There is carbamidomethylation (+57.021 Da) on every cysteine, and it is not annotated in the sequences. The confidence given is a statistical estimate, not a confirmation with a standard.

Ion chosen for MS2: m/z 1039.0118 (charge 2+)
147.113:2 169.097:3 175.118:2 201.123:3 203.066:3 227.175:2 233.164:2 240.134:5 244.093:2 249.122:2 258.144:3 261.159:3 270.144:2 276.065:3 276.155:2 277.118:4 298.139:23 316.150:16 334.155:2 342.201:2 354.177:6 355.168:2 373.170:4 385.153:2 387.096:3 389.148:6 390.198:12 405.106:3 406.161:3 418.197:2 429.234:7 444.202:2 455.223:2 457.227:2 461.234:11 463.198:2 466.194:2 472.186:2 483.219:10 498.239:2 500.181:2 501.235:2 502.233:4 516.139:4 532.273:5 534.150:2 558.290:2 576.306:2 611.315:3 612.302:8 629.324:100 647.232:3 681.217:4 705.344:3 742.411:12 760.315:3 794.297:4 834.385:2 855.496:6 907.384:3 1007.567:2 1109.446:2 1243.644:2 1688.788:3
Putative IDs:
1. DSLLFEECDILIPAANEK (99%)
Modifications: only the fixed ones
Molecular formula: C91H145N21O32S
Bond coverage: 15 of 17
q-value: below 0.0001
Species: Schistosoma mansoni
Order not fixed by the main ion series: D1-S2, C8-D9
Fragment matches:
147.113 y1
276.155 y2
390.198 y3
461.234 y4
532.273 y5
629.324 y6
742.411 y7
855.496 y8
1243.644 y11
203.066 b2
316.150 b3
429.234 b4
576.306 b5
705.344 b6
834.385 b7
1109.446 b9
258.144 y2-H2O
373.170 y3-NH3
444.202 y4-NH3
611.315 y6-H2O
612.302 y6-NH3
298.139 b3-H2O
558.290 b5-H2O
169.097 int(PA)
201.123 int(SL)
227.175 int(LL)
233.164 int(LF-CO)
240.134 int(PAA)
244.093 int(NE)
249.122 int(FE-CO)
261.159 int(LF)
276.065 int(CD)
277.118 int(FE)
342.201 int(DIL)
354.177 int(PAAN)
387.096 int(ECD-H2O)
389.148 int(CDI)
405.106 int(ECD)
406.161 int(FEE)
483.219 int(PAANE)
502.233 int(CDIL)
534.150 int(EECD)

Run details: The sample was taken from Schistosoma mansoni. The sample: material: male head; time: adult, 45 days after mouse infection; sex: male. Enzyme used for proteolysis: trypsin.